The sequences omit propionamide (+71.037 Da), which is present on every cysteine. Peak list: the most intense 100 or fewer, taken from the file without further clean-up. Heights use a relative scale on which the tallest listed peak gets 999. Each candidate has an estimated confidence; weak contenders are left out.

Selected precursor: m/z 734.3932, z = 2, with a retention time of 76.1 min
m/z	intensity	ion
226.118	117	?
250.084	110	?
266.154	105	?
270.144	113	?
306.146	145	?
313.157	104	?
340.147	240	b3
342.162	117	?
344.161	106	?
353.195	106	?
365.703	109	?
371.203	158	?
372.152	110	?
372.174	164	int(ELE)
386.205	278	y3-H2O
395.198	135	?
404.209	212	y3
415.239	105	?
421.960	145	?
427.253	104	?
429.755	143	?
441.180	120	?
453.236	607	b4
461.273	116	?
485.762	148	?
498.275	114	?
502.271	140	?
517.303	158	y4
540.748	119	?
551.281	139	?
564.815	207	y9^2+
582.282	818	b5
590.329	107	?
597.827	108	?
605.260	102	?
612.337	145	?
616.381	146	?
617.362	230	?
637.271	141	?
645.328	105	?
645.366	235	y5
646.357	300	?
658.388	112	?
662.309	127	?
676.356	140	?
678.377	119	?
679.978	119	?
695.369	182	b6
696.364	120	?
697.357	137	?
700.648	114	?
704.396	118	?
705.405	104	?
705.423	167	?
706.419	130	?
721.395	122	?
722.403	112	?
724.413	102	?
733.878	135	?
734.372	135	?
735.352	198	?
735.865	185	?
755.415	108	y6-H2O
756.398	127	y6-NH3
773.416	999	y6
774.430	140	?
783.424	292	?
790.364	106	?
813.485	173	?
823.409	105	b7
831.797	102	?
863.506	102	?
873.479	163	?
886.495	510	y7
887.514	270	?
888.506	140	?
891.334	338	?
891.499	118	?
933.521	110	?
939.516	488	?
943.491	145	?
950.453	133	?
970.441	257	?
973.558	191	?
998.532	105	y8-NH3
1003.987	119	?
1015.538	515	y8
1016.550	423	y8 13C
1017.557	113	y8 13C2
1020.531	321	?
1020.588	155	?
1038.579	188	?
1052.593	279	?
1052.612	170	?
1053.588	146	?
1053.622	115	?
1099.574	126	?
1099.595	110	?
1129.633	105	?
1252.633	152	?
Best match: [-17.0265]-QVELELQQIEQK 99%
PTMs: cyclisation to pyroglutamate on the N-terminus | Elemental formula: C64H106N16O23 | Calculated mass: 1466.7617 Da | Matched intensity: 34% | Bonds covered: 7 of 11 | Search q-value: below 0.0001 | Protein: Vacuolar protein sorting-associated protein 52 homolog (VPS52, Q8N1B4) | Organism: Homo sapiens | Observed mass: 1466.772 Da | Order taken from the database: Q1-E3, E10-K12

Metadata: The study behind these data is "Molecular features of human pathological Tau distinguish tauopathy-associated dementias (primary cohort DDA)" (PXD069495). The sample was obtained from Homo sapiens. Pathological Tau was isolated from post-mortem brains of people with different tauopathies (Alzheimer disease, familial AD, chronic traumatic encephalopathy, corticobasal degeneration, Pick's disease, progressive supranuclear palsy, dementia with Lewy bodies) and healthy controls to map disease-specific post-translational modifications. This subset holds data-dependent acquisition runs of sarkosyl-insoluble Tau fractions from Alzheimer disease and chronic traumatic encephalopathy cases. Sample details: material: cerebral cortex; clinical group: Alzheimer disease; extract: sarkosyl-insoluble fraction. Enzyme: trypsin. MS/MS acquired on timsTOF Pro.